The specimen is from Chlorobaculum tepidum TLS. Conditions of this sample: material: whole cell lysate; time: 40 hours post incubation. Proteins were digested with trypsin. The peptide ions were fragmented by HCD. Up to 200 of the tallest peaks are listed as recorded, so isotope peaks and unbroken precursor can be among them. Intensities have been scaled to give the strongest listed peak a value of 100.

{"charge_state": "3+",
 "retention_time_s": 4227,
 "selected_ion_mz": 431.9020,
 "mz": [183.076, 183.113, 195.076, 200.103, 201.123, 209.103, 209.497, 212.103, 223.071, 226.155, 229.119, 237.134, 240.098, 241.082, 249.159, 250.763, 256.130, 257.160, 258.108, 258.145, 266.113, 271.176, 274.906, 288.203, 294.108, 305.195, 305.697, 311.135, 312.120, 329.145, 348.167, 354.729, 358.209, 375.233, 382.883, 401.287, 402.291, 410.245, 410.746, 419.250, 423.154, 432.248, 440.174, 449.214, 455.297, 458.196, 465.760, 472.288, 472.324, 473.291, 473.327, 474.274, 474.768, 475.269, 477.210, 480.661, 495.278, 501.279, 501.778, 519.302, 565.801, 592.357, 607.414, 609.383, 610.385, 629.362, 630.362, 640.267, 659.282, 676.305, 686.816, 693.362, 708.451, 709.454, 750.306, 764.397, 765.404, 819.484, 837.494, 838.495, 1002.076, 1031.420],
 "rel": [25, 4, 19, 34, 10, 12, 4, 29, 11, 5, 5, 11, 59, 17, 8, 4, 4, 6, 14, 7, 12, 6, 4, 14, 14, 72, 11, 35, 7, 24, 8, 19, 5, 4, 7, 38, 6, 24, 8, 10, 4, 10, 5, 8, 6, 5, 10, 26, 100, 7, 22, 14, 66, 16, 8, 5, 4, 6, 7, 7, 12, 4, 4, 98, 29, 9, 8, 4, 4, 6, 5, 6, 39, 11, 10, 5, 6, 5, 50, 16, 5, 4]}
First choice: EQAQEVHALIR
Certainty: 99%
PTMs: none | Molecular formula: C55H92N18O18 | Monoisotopic mass: 1292.6837 Da | Matched intensity: 71% | Backbone bonds with an ion: 8 of 10 | Residues the ladder does not order: E1-Q2, I10-R11
Fragment matches:
mz,ion
288.203,y2
401.287,y3
472.324,y4
609.383,y5
305.195,y5++
708.451,y6
354.729,y6++
837.494,y7
419.250,y7++
258.108,b2
329.145,b3
271.176,y2-NH3
455.297,y4-NH3
592.357,y5-NH3
819.484,y7-H2O
410.245,y7-H2O++
474.274,y8-H2O++
474.768,y8-NH3++
240.098,b2-H2O
241.082,b2-NH3
311.135,b3-H2O
312.120,b3-NH3
440.174,b4-NH3
200.103,internal-QA
201.123,internal-EV-CO
209.103,internal-HA
229.119,internal-EV
237.134,internal-VH
305.697,y5++ isotope
402.291,y3 isotope
410.746,y7-H2O++ isotope
473.327,y4 isotope
475.269,y8-NH3++ isotope
610.385,y5 isotope
709.454,y6 isotope
838.495,y7 isotope